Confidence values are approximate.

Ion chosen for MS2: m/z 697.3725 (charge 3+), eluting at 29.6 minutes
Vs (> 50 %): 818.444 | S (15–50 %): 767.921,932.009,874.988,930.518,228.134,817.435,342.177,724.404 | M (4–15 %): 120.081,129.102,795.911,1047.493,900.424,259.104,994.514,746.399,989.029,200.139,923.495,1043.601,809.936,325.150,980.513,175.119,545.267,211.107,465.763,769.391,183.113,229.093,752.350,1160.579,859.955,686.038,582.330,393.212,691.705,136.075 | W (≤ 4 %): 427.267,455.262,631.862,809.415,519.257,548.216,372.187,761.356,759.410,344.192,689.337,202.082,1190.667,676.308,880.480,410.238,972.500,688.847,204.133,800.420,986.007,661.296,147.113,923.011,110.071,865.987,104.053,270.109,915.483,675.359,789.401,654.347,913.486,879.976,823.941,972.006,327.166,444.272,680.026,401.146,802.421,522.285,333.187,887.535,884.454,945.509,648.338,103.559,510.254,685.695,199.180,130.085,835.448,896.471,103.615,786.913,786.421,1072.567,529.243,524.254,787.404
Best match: SNGLKPGDMFIIAARPSMGK, probability 90%
Calculated mass: 2089.0813 Da
Explained intensity: 31%
Bond coverage: 14 of 19
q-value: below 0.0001
From protein: Replicative DNA helicase (Amuc_0427, B2UNF3)
Location: 220-239
Organism: Akkermansia muciniphila
Observed mass: 2089.096 Da
Assigned peaks: {"y1": 147.113, "y2": 204.133, "y5": 519.257, "y6": 675.359, "y7": 746.399, "y8": 817.435, "y9": 930.518, "y9++": 465.763, "y10": 1043.601, "y11": 1190.667, "y15++": 795.911, "y16++": 859.955, "b2": 202.082, "b3": 259.104, "b4": 372.187, "b8": 769.391, "b9": 900.424, "b10": 1047.493, "b10++": 524.254, "b11": 1160.579, "b15++": 786.421, "b19++": 972.500, "y1-H2O": 129.102, "y1-NH3": 130.085, "y9-NH3": 913.486, "y15-H2O++": 786.913, "y15-NH3++": 787.404, "b8-NH3": 752.350, "a4": 344.192, "int PGD": 270.109, "int PGDM": 401.146, "int PGDMF": 548.216, "int PGDMFI": 661.296, "imm. M": 104.053, "imm. F": 120.081}

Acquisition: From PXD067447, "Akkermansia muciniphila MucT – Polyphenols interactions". This sample is of Akkermansia muciniphila ATCC BAA-835 origin. Recorded for this sample: strain: MucT (ATCC BAA-835); material: cells; medium: basal medium; treatment: vehicle control; time: 21 h. Proteolysis: trypsin. These are HCD spectra acquired on Orbitrap Exploris 480.